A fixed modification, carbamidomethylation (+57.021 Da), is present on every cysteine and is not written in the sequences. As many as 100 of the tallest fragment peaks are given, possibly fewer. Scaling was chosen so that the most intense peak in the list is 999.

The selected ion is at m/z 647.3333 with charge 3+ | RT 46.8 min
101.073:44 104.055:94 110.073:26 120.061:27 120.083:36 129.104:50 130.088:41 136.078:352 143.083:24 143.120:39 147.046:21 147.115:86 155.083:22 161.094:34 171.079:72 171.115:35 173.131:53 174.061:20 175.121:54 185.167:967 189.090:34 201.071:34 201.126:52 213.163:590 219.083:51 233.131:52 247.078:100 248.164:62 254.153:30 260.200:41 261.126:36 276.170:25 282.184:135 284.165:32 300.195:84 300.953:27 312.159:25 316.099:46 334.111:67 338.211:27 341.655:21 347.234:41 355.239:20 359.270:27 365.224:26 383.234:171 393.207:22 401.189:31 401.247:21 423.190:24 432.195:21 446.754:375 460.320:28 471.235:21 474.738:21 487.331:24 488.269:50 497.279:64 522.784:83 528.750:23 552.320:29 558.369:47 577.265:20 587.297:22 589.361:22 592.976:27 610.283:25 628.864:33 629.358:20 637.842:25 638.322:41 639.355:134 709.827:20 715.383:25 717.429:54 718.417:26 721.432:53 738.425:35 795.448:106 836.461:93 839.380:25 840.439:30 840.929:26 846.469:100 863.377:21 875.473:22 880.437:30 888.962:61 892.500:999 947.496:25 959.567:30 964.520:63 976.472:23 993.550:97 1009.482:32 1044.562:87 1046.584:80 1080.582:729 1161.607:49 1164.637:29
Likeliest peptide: YPSYHQSLQDYAQVIK - confident, 99%
PTMs: none
Calculated mass: 1938.9476 Da
Mass error: +15.7 ppm
Intensity explained: 17%
Bond coverage: 13 of 15
Observed mass: 1938.978 Da
Order not fixed by the main ion series: S3-Y4, H5-Q6
Fragment ions: immonium Q = 101.073; immonium H = 110.073; y1-H2O = 129.104; y1-NH3 = 130.088; immonium Y = 136.078; y1 = 147.115; a2 = 233.131; y2 = 260.200; b2 = 261.126; y3 = 359.270; b7-H2O^2 = 423.190; b7^2 = 432.195; y4 = 487.331; y5 = 558.369; y15^3 = 592.976; b10^2 = 610.283; y11-H2O^2 = 637.842; y12^2 = 715.383; y6 = 721.432; y7 = 836.461; y14^2 = 840.439; b7 = 863.377; y15-NH3^2 = 880.437; y15^2 = 888.962; y8-NH3 = 947.496; y8 = 964.520; b8 = 976.472; y10 = 1164.637
Further peaks fit a co-eluting peptide: MDSLEQELVTK, 2+, precursor 646.84. Ions: b2 = 247.078; y2 = 248.164; b3 = 334.111; y3 = 347.234; y4 = 460.320; y5 = 589.361; y7 = 846.469; y9 = 1046.584; y10 = 1161.607

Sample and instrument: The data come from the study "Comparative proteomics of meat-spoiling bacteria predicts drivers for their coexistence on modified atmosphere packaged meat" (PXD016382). Sample conditions: material: bacterial cells; medium: meat simulation medium; time: exponential growth phase. Digest: trypsin. Setup: Q Exactive HF-X, HCD.